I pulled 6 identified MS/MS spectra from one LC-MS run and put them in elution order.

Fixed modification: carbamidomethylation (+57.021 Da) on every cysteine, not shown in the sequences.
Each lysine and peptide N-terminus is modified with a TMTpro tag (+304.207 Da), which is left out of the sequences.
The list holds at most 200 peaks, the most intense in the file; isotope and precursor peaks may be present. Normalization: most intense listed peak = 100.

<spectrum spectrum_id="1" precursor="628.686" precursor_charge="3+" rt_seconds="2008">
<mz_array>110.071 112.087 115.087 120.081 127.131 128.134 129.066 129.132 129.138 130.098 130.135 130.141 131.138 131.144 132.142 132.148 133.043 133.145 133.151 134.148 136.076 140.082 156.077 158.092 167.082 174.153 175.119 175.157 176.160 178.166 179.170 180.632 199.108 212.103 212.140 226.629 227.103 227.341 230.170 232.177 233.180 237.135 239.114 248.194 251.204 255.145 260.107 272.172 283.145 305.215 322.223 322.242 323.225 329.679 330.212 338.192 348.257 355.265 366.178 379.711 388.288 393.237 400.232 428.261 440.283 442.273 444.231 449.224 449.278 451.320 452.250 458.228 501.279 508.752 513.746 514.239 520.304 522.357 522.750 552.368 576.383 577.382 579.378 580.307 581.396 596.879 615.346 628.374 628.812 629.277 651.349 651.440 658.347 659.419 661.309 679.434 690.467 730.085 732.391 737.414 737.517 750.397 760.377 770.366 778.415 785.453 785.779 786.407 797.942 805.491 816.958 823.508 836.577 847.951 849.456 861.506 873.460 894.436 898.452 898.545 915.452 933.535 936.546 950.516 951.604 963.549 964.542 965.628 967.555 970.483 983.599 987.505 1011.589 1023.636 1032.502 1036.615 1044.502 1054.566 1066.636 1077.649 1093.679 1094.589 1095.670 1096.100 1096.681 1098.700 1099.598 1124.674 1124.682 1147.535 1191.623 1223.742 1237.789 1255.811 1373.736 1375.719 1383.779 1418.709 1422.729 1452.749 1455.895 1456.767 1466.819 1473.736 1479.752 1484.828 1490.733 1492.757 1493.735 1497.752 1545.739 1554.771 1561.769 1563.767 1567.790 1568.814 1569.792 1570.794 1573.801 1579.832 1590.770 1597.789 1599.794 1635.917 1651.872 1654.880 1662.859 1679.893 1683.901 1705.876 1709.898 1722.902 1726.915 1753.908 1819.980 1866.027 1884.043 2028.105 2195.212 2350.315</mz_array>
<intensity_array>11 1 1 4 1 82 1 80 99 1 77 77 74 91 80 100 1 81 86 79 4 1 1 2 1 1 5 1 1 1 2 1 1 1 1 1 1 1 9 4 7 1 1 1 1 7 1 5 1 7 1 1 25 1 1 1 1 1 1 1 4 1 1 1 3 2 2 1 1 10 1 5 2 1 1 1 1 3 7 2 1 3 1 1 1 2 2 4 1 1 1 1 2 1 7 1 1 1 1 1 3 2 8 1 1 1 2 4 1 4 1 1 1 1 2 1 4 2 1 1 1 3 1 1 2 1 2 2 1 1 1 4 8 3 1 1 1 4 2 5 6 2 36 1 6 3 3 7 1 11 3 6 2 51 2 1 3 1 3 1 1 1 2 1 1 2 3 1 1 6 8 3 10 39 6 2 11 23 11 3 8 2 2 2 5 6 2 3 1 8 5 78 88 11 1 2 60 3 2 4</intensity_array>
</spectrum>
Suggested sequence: KCNIVCTQPR
Chance of being right: 0.90
Other candidates: none
From protein: ATP-dependent RNA helicase DHX29 (Dhx29, D3ZHW0)
Species: Rattus norvegicus
Fragment ions: [(175.119, "y1 +R"), (272.172, "y2 +P"), (400.232, "y3 +Q"), (501.279, "y4 +T"), (661.309, "y5 +C"), (760.377, "y6 +V"), (873.460, "y7 +I"), (987.505, "y8 +N"), (1147.535, "y9 +C"), (737.517, "b1 +K"), (449.278, "b2²⁺ +C"), (1011.589, "b3 +N"), (1124.674, "b4 +I"), (1223.742, "b5 +V"), (1383.779, "b6 +C"), (1484.828, "b7 +T"), (158.092, "y1-NH3"), (255.145, "y2-NH3"), (970.483, "y8-NH3"), (1466.819, "b7-H2O"), (797.942, "b8-H2O²⁺"), (983.599, "a3"), (1096.681, "a4"), (1884.043, "precursor"), (112.087, "immonium R-NH3"), (133.043, "immonium C(cam)"), (305.215, "intact tag"), (127.131, "reporter"), (128.134, "reporter"), (129.132, "reporter"), (129.138, "reporter"), (130.135, "reporter"), (130.141, "reporter"), (131.138, "reporter"), (131.144, "reporter"), (132.142, "reporter"), (132.148, "reporter"), (133.145, "reporter"), (133.151, "reporter"), (134.148, "reporter")]

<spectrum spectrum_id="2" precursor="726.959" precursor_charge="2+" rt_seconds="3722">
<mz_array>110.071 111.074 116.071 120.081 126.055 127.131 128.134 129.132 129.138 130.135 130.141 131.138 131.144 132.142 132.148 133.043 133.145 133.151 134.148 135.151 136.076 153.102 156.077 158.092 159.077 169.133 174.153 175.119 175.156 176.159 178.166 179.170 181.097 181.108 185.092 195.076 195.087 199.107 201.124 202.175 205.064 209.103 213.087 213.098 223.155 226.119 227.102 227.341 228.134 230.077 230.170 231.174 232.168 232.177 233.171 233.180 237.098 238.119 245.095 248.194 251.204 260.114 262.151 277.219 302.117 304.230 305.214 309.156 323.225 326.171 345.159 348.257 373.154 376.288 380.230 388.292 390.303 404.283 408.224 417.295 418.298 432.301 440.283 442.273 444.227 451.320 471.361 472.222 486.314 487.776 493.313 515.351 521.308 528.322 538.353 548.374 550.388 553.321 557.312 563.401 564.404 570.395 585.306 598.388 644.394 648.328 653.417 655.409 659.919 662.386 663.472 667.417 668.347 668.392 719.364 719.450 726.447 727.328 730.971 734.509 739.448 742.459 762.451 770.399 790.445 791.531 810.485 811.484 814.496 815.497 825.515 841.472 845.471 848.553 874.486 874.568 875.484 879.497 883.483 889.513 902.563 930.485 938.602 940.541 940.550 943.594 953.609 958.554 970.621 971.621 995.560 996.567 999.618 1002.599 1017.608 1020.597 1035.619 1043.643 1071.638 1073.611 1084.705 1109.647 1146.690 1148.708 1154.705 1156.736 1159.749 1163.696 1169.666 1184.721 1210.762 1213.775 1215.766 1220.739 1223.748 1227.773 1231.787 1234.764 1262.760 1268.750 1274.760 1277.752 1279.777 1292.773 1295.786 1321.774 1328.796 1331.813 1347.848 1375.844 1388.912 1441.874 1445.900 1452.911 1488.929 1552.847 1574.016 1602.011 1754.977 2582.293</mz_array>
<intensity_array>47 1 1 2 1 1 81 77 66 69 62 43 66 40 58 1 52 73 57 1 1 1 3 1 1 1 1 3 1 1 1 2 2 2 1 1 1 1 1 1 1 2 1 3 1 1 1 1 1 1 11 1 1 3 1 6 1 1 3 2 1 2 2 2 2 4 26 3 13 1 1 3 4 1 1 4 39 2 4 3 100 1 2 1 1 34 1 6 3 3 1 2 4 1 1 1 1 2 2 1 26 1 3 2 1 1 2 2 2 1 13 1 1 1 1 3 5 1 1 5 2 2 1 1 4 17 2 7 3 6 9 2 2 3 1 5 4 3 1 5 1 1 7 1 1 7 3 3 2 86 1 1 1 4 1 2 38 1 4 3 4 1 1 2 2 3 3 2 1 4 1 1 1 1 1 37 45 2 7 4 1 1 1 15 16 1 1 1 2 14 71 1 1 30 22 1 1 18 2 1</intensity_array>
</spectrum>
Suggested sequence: LPM[Oxidation]GAVIK
Chance of being right: 0.99
Other candidates: none
From protein: Amine oxidase [flavin-containing] A (Maoa, P21396)
Species: Rattus norvegicus
Fragment ions: [(451.320, "y1 +K"), (564.404, "y2 +I"), (663.472, "y3 +V"), (734.509, "y4 +A"), (791.531, "y5 +G"), (1035.619, "y7 +PM[Oxidation]"), (418.298, "b1 +L"), (515.351, "b2 +P"), (662.386, "b3 +M[Oxidation]"), (790.445, "b5 +GA"), (889.513, "b6 +V"), (1002.599, "b7 +I"), (874.568, "y6-CH4SO"), (971.621, "y7-CH4SO"), (598.388, "b3-CH4SO"), (655.409, "b4-CH4SO"), (726.447, "b5-CH4SO"), (825.515, "b6-CH4SO"), (938.602, "b7-CH4SO"), (390.303, "a1"), (762.451, "a5"), (1452.911, "precursor"), (228.134, "internal GAV"), (302.117, "internal PM[Oxidation]G"), (373.154, "internal PM[Oxidation]GA"), (472.222, "internal PM[Oxidation]GAV"), (585.306, "internal PM[Oxidation]GAVI"), (305.214, "intact tag"), (127.131, "reporter"), (128.134, "reporter"), (129.132, "reporter"), (129.138, "reporter"), (130.135, "reporter"), (130.141, "reporter"), (131.138, "reporter"), (131.144, "reporter"), (132.142, "reporter"), (132.148, "reporter"), (133.145, "reporter"), (133.151, "reporter"), (134.148, "reporter"), (135.151, "reporter")]

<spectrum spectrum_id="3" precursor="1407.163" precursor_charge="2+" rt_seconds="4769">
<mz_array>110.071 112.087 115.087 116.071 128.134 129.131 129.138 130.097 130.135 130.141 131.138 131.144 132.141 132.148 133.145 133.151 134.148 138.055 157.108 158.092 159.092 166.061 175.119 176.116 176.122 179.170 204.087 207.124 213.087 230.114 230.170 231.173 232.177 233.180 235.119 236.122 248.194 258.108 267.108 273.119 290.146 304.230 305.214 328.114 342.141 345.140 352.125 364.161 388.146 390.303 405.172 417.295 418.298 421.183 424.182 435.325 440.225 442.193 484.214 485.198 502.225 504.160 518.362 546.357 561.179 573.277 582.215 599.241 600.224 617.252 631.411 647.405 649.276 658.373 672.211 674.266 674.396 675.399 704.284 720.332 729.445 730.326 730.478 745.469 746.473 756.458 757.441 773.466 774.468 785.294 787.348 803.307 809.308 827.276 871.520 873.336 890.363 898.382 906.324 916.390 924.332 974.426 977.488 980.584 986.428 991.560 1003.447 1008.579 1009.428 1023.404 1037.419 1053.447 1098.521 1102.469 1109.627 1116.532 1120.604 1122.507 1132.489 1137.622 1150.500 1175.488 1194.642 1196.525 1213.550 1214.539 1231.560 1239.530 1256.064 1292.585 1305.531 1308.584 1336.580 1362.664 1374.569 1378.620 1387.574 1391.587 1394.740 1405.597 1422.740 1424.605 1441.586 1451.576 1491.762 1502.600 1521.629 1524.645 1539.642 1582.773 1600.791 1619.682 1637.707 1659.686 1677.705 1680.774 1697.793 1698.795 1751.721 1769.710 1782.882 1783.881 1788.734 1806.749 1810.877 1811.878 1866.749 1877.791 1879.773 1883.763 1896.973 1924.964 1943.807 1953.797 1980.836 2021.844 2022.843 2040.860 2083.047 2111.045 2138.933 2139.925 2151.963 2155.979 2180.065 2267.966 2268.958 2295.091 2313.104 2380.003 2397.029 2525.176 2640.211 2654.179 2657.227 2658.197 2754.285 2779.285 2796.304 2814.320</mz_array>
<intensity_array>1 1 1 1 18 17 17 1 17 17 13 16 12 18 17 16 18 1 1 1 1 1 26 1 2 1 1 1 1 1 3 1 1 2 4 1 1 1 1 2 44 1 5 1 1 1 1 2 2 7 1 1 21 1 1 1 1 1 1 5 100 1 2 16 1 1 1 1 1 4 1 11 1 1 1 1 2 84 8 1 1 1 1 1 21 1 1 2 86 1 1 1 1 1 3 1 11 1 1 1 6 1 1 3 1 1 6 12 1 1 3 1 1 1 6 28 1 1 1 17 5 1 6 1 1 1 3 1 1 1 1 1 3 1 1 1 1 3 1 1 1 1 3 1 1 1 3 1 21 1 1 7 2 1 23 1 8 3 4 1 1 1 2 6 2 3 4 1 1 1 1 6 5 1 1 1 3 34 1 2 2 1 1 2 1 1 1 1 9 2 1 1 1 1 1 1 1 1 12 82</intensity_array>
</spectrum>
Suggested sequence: LQEVPHEGPMCDLLWSDPDDR
Chance of being right: 0.99
Other candidates: none
Fragment ions: [(175.119, "y1 +R"), (290.146, "y2 +D"), (405.172, "y3 +D"), (502.225, "y4 +P"), (617.252, "y5 +D"), (704.284, "y6 +S"), (890.363, "y7 +W"), (1003.447, "y8 +L"), (1116.532, "y9 +L"), (1231.560, "y10 +D"), (1391.587, "y11 +C"), (1619.682, "y13 +PM"), (2138.933, "y18"), (2267.966, "y19 +E"), (418.298, "b1 +L"), (546.357, "b2 +Q"), (675.399, "b3 +E"), (774.468, "b4 +V"), (871.520, "b5 +P"), (1008.579, "b6 +H"), (1137.622, "b7 +E"), (1194.642, "b8 +G"), (1422.740, "b10 +PM"), (1582.773, "b11 +C"), (1697.793, "b12 +D"), (1810.877, "b13 +L"), (157.108, "y1-H2O"), (158.092, "y1-NH3"), (273.119, "y2-NH3"), (388.146, "y3-NH3"), (484.214, "y4-H2O"), (485.198, "y4-NH3"), (599.241, "y5-H2O"), (600.224, "y5-NH3"), (873.336, "y7-NH3"), (986.428, "y8-NH3"), (1098.521, "y9-H2O"), (1213.550, "y10-H2O"), (1214.539, "y10-NH3"), (1374.569, "y11-NH3"), (1659.686, "y14-NH3"), (1788.734, "y15-NH3"), (2021.844, "y17-H2O"), (2022.843, "y17-NH3"), (658.373, "b3-NH3"), (756.458, "b4-H2O"), (757.441, "b4-NH3"), (991.560, "b6-NH3"), (1120.604, "b7-NH3"), (1680.774, "b12-NH3"), (2180.065, "b16-NH3"), (2295.091, "b17-NH3"), (390.303, "a1"), (518.362, "a2"), (647.405, "a3"), (746.473, "a4"), (980.584, "a6"), (1109.627, "a7"), (1394.740, "a10"), (1782.882, "a13"), (207.124, "internal PH-CO"), (213.087, "internal DP"), (230.114, "internal QE-CO"), (235.119, "internal PH"), (258.108, "internal QE"), (267.108, "internal HE"), (328.114, "internal DPD"), (364.161, "internal PHE"), (421.183, "internal PHEG"), (504.160, "internal PMCD"), (649.276, "internal PHEGPM"), (730.326, "internal PMCDLL"), (110.071, "immonium H"), (112.087, "immonium R-NH3"), (159.092, "immonium W"), (305.214, "intact tag"), (128.134, "reporter"), (129.131, "reporter"), (129.138, "reporter"), (130.135, "reporter"), (130.141, "reporter"), (131.138, "reporter"), (131.144, "reporter"), (132.141, "reporter"), (132.148, "reporter"), (133.145, "reporter"), (133.151, "reporter"), (134.148, "reporter"), (176.122, "y1 13C"), (236.122, "internal PH 13C"), (1698.795, "b12 13C"), (1783.881, "a13 13C"), (1811.878, "b13 13C"), (2139.925, "y18 13C"), (2268.958, "y19 13C")]

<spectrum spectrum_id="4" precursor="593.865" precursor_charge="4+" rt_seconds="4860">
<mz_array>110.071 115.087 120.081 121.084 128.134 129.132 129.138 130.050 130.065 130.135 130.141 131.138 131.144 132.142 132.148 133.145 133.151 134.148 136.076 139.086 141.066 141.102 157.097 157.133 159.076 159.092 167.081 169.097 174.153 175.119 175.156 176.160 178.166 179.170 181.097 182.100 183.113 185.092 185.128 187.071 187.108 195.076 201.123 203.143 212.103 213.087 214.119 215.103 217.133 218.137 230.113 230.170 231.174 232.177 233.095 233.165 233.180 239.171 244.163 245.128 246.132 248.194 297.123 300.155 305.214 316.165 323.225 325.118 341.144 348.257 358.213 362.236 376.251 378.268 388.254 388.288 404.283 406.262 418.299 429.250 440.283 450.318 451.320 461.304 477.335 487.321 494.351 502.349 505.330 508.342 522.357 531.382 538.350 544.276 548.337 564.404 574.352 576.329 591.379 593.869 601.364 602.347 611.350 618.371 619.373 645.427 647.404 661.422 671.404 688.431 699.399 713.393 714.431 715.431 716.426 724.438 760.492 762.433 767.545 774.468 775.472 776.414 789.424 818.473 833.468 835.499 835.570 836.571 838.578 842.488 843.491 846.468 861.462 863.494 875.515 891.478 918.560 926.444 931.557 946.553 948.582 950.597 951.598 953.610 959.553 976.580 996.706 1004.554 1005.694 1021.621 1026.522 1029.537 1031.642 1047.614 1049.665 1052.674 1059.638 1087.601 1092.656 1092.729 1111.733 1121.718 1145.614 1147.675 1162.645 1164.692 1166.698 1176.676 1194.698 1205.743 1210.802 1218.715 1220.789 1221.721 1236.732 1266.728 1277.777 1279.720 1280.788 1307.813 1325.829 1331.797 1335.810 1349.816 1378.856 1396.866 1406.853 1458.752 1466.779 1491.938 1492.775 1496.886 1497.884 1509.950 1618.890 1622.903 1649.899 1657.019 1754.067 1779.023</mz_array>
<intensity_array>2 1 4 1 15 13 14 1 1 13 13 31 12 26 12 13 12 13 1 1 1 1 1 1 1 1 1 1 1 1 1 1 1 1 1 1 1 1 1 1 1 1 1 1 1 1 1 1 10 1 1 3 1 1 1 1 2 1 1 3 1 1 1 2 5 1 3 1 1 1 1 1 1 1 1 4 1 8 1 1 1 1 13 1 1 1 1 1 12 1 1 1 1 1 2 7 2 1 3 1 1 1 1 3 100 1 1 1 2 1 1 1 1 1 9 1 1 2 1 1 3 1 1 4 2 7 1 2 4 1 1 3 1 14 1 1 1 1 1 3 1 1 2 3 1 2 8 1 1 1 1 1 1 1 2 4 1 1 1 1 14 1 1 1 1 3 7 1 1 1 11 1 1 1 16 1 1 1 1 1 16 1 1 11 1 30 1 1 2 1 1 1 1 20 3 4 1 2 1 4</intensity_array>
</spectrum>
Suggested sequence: TVNPFLADVDKLK
Chance of being right: 0.99
Other candidates: none
From protein: Cytoskeleton-associated protein 5 (Ckap5, A0A8I6ALB1)
Species: Rattus norvegicus
Fragment ions: [(451.320, "y1 +K"), (564.404, "y2 +L"), (996.706, "y3 +K"), (1111.733, "y4 +D"), (1210.802, "y5 +V"), (1325.829, "y6 +D"), (1396.866, "y7 +A"), (1509.950, "y8 +L"), (1657.019, "y9 +F"), (1754.067, "y10 +P"), (406.262, "b1 +T"), (505.330, "b2 +V"), (619.373, "b3 +N"), (716.426, "b4 +P"), (863.494, "b5 +F"), (976.580, "b6 +L"), (1047.614, "b7 +A"), (1162.645, "b8 +D"), (1307.813, "y6-H2O"), (1378.856, "y7-H2O"), (1491.938, "y8-H2O"), (487.321, "b2-H2O"), (601.364, "b3-H2O"), (602.347, "b3-NH3"), (699.399, "b4-NH3"), (846.468, "b5-NH3"), (959.553, "b6-NH3"), (1145.614, "b8-NH3"), (378.268, "a1"), (477.335, "a2"), (591.379, "a3"), (688.431, "a4"), (835.499, "a5"), (948.582, "a6"), (157.133, "internal LA-CO"), (159.076, "internal AD-CO"), (185.128, "internal LA"), (187.071, "internal AD"), (187.108, "internal DV-CO"), (212.103, "internal NP"), (214.119, "internal VN"), (215.103, "internal DV"), (217.133, "internal PF-CO"), (245.128, "internal PF"), (300.155, "internal LAD"), (358.213, "internal PFL"), (429.250, "internal PFLA"), (544.276, "internal PFLAD"), (548.337, "internal DK"), (647.404, "internal VDK"), (661.422, "internal DKL"), (760.492, "internal VDKL"), (762.433, "internal DVDK"), (120.081, "immonium F"), (305.214, "intact tag"), (128.134, "reporter"), (129.132, "reporter"), (129.138, "reporter"), (130.135, "reporter"), (130.141, "reporter"), (131.138, "reporter"), (131.144, "reporter"), (132.142, "reporter"), (132.148, "reporter"), (133.145, "reporter"), (133.151, "reporter"), (134.148, "reporter"), (121.084, "immonium F 13C"), (218.137, "internal PF-CO 13C"), (246.132, "internal PF 13C")]

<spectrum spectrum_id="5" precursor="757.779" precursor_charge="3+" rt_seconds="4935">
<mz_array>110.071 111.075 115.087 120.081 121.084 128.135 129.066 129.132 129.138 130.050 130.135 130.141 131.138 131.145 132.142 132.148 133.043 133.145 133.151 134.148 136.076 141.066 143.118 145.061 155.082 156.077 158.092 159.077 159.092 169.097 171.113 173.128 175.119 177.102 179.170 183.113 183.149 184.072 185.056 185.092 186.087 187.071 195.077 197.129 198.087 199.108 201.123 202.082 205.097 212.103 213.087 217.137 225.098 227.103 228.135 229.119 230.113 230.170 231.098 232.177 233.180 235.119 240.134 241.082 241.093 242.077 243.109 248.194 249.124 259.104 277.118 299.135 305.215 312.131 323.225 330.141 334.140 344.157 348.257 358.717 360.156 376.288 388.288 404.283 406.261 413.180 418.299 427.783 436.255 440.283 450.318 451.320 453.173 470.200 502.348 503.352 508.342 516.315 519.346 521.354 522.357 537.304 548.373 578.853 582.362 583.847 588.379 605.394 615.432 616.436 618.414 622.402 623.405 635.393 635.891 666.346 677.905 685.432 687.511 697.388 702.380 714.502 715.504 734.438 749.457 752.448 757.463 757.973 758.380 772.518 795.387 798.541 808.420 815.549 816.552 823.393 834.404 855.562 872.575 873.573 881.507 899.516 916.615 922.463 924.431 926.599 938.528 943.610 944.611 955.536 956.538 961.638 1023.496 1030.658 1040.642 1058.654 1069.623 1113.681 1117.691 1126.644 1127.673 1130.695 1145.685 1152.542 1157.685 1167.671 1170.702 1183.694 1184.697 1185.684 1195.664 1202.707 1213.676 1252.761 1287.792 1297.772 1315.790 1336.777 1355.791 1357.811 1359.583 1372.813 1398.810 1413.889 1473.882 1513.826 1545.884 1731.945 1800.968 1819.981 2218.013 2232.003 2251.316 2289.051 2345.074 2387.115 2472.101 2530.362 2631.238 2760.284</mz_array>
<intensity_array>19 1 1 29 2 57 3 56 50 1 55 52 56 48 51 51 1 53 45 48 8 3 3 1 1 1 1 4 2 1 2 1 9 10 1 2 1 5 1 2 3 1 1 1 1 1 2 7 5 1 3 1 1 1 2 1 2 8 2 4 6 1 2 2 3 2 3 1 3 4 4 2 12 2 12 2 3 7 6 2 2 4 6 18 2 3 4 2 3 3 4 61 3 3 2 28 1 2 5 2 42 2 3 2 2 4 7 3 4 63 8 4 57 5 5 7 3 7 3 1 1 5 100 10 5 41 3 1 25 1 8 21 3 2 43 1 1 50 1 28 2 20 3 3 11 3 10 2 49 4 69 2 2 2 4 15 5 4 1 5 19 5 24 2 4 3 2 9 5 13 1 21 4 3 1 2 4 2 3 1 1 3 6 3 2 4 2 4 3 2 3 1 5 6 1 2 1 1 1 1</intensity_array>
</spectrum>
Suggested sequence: VVLVTGANSGIGFETAK
Chance of being right: 0.99
Other candidates: none
Fragment ions: [(451.320, "y1 +K"), (522.357, "y2 +A"), (623.405, "y3 +T"), (752.448, "y4 +E"), (899.516, "y5 +F"), (956.538, "y6 +G"), (1069.623, "y7 +I"), (1126.644, "y8 +G"), (1213.676, "y9 +S"), (404.283, "b1 +V"), (503.352, "b2 +V"), (616.436, "b3 +L"), (715.504, "b4 +V"), (816.552, "b5 +T"), (873.573, "b6 +G"), (944.611, "b7 +A"), (1058.654, "b8 +N"), (1145.685, "b9 +S"), (1202.707, "b10 +G"), (1315.790, "b11 +I"), (1372.813, "b12 +G"), (605.394, "y3-H2O"), (734.438, "y4-H2O"), (881.507, "y5-H2O"), (938.528, "y6-H2O"), (1195.664, "y9-H2O"), (798.541, "b5-H2O"), (855.562, "b6-H2O"), (926.599, "b7-H2O"), (1040.642, "b8-H2O"), (1127.673, "b9-H2O"), (1185.684, "b10-NH3"), (1297.772, "b11-H2O"), (1355.791, "b12-NH3"), (376.288, "a1"), (687.511, "a4"), (916.615, "a7"), (1030.658, "a8"), (1117.691, "a9"), (1287.792, "a11"), (129.066, "internal GA"), (141.066, "internal TG-H2O"), (143.118, "internal GI-CO"), (145.061, "internal SG"), (158.092, "internal AN-CO"), (159.077, "internal TG"), (171.113, "internal GI"), (173.128, "internal VT-CO"), (177.102, "internal GF-CO"), (183.113, "internal VT-H2O"), (184.072, "internal NS-H2O"), (186.087, "internal AN"), (201.123, "internal VT"), (202.082, "internal NS"), (205.097, "internal GF"), (212.103, "internal TGA-H2O"), (213.087, "internal ET-H2O"), (228.135, "internal GIG"), (230.113, "internal TGA"), (231.098, "internal ET"), (241.093, "internal NSG-H2O"), (243.109, "internal GAN"), (249.124, "internal FE-CO"), (259.104, "internal NSG"), (277.118, "internal FE"), (330.141, "internal GANS"), (334.140, "internal GFE"), (344.157, "internal TGAN"), (120.081, "immonium F"), (305.215, "intact tag"), (128.135, "reporter"), (129.132, "reporter"), (129.138, "reporter"), (130.135, "reporter"), (130.141, "reporter"), (131.138, "reporter"), (131.145, "reporter"), (132.142, "reporter"), (132.148, "reporter"), (133.145, "reporter"), (133.151, "reporter"), (134.148, "reporter"), (121.084, "immonium F 13C")]

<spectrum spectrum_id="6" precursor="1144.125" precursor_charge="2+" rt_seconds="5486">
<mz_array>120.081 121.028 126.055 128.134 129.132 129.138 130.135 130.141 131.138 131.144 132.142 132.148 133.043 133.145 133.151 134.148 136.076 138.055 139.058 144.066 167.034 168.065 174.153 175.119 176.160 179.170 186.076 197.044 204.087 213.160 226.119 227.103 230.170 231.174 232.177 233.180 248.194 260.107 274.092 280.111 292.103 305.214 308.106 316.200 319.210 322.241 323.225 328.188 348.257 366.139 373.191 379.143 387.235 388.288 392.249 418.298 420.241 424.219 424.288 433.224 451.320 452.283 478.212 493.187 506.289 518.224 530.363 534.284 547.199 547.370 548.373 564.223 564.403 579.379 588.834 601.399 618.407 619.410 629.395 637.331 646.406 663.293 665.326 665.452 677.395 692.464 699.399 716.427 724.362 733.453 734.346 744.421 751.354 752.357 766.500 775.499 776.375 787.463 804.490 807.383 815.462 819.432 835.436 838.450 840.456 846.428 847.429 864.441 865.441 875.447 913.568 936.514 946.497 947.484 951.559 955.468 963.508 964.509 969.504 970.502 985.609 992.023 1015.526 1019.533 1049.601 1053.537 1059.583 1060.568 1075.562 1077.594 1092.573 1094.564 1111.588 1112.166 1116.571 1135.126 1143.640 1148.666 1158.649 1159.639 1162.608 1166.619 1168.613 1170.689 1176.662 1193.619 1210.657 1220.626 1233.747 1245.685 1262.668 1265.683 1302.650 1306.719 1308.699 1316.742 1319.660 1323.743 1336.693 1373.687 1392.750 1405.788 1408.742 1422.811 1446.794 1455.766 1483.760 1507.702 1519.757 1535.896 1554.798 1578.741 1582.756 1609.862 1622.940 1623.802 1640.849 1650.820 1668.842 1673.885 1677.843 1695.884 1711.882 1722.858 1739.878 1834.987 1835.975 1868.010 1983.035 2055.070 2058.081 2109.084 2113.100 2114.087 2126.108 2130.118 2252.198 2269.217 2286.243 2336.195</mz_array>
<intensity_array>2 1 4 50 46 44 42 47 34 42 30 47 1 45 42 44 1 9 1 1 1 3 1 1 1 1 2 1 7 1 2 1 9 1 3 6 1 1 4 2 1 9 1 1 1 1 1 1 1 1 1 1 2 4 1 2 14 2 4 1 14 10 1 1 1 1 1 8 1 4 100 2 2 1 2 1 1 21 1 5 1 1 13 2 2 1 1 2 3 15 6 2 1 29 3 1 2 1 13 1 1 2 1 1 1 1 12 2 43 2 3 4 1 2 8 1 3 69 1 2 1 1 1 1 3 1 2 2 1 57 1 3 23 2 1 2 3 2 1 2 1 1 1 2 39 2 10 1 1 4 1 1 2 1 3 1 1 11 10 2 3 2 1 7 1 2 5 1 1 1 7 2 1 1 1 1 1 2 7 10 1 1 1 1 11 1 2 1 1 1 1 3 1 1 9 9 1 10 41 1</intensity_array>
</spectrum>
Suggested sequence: DNMSIVLVCFANAPK
Chance of being right: 0.99
Other candidates: none
From protein: Protein phosphatase 1B (Ppm1b, P35815)
Species: Rattus norvegicus
Fragment ions: [(451.320, "y1 +K"), (548.373, "y2 +P"), (619.410, "y3 +A"), (733.453, "y4 +N"), (804.490, "y5 +A"), (951.559, "y6 +F"), (1111.588, "y7 +C"), (1210.657, "y8 +V"), (1323.743, "y9 +L"), (1422.811, "y10 +V"), (1535.896, "y11 +I"), (1622.940, "y12 +S"), (1868.010, "y14 +NM"), (420.241, "b1 +D"), (534.284, "b2 +N"), (665.326, "b3 +M"), (752.357, "b4 +S"), (865.441, "b5 +I"), (964.509, "b6 +V"), (1077.594, "b7 +L"), (1176.662, "b8 +V"), (1336.693, "b9 +C"), (1483.760, "b10 +F"), (1554.798, "b11 +A"), (1668.842, "b12 +N"), (1739.878, "b13 +A"), (530.363, "y2-H2O"), (601.399, "y3-H2O"), (716.427, "y4-NH3"), (787.463, "y5-NH3"), (1094.564, "y7-NH3"), (1306.719, "y9-NH3"), (1405.788, "y10-NH3"), (734.346, "b4-H2O"), (847.429, "b5-H2O"), (946.497, "b6-H2O"), (947.484, "b6-NH3"), (1059.583, "b7-H2O"), (1060.568, "b7-NH3"), (1158.649, "b8-H2O"), (1159.639, "b8-NH3"), (1319.660, "b9-NH3"), (1650.820, "b12-H2O"), (1722.858, "b13-NH3"), (392.249, "a1"), (506.289, "a2"), (637.331, "a3"), (724.362, "a4"), (936.514, "a6"), (1049.601, "a7"), (1148.666, "a8"), (1308.699, "a9"), (1455.766, "a10"), (1640.849, "a12"), (1711.882, "a13"), (1135.126, "precursor-H2O²⁺"), (213.160, "internal IV"), (260.107, "internal VC"), (280.111, "internal CF-CO"), (308.106, "internal CF"), (373.191, "internal LVC"), (379.143, "internal CFA"), (478.212, "internal VCFA"), (493.187, "internal CFAN"), (120.081, "immonium F"), (133.043, "immonium C(cam)"), (305.214, "intact tag"), (128.134, "reporter"), (129.132, "reporter"), (129.138, "reporter"), (130.135, "reporter"), (130.141, "reporter"), (131.138, "reporter"), (131.144, "reporter"), (132.142, "reporter"), (132.148, "reporter"), (133.145, "reporter"), (133.151, "reporter"), (134.148, "reporter")]

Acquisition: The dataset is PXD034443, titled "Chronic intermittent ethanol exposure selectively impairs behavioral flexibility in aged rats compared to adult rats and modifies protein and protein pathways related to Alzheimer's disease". Derived from Rattus norvegicus. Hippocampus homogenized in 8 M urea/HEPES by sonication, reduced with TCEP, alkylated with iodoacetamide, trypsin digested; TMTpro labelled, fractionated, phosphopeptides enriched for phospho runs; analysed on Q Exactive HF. Sample conditions: material: hippocampus; time: aged (70 weeks old at start); tmt mix: ethanol gavage and water gavage rats; fraction: 15. Digestion was done with trypsin. Instrument for these spectra: Q Exactive HF.